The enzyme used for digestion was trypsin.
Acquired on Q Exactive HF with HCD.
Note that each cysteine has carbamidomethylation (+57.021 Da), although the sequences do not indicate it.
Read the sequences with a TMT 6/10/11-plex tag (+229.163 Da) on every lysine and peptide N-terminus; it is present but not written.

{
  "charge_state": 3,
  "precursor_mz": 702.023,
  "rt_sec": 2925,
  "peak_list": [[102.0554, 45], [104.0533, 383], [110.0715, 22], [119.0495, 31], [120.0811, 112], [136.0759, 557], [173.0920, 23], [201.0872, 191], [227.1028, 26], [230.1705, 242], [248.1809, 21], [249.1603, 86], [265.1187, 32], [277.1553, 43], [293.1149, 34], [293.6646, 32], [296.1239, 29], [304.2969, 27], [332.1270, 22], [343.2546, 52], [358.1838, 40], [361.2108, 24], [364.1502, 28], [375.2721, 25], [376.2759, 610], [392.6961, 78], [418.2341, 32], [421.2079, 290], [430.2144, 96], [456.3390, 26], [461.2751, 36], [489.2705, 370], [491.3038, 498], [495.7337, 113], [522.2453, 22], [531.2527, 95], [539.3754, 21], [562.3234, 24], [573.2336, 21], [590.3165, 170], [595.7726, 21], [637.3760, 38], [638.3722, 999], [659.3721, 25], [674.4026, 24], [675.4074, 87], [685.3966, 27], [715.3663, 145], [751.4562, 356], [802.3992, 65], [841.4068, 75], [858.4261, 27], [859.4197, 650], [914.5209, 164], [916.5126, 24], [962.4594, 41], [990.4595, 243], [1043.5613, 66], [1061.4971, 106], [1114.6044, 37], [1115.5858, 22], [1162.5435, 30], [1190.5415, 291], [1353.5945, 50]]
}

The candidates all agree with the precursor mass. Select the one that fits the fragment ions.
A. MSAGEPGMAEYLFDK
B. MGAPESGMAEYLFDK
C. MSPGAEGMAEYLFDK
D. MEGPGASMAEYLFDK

Candidate B: MGAPESGMAEYLFDK. Looking at matched b and y ions, we get 14 for A, 17 for B, 14 for C and 13 for D.

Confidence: almost certain, 99%
Peak labels: y1 at 376.2759, y2 at 491.3038, y3 at 638.3722, y4 at 751.4562, y5 at 914.5209, y6 at 1043.5613, y7 at 1114.6044, b1 at 361.2108, b2 at 418.2341, b3 at 489.2705, b5 at 715.3663, b6 at 802.3992, b7 at 859.4197, b8 at 990.4595, b9 at 1061.4971, b10 at 1190.5415, b11 at 1353.5945, b7-H2O at 841.4068, a3 at 461.2751, a8 at 962.4594, a10 at 1162.5435, int(AE-CO) at 173.0920, int(AE) at 201.0872, int(PE) at 227.1028, int(YL-CO) at 249.1603, int(EY-CO) at 265.1187, int(YL) at 277.1553, int(EY) at 293.1149, int(MAE) at 332.1270, int(AEY) at 364.1502, int(PESGMA) at 573.2336, Imm-E at 102.0554, Imm-M at 104.0533, Imm-F at 120.0811, Imm-Y at 136.0759, tag ion at 230.1705